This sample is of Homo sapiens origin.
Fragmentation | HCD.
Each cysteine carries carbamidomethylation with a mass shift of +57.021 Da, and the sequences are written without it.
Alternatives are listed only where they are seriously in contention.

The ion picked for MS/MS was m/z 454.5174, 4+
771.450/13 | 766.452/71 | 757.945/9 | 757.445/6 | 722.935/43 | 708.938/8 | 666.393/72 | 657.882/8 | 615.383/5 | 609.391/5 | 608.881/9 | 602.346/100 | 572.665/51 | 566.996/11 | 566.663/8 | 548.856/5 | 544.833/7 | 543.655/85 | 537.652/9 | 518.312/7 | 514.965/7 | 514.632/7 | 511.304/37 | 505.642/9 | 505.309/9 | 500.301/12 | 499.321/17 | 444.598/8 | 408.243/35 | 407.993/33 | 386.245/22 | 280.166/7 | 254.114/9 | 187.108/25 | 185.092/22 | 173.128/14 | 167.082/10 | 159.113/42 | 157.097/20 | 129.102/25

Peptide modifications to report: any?
No, none.

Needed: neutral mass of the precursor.
It comes to 1814.040 Da, via (m/z − 1.00728) × 4.

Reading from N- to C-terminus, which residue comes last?
The residue is aspartate (D).

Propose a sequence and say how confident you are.
1. VSPSLKGFLDRLLVRD, almost certain

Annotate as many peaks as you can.
int. SP-28 at 157.097, a2 at 159.113, int. SP-18 at 167.082, int. SP at 185.092, b2 at 187.108, y6^2+ at 386.245, y14^4+ at 407.993, y14^4+ 13C at 408.243, y11^3+ at 444.598, y8^2+ at 500.301, y13^3+ at 511.304, y14^3+ at 543.655, y15^3+ at 572.665, y10^2+ at 602.346, y5 at 615.383, y11-17^2+ at 657.882, y11^2+ at 666.393, y12^2+ at 722.935, y13-18^2+ at 757.445, y13-17^2+ at 757.945, y13^2+ at 766.452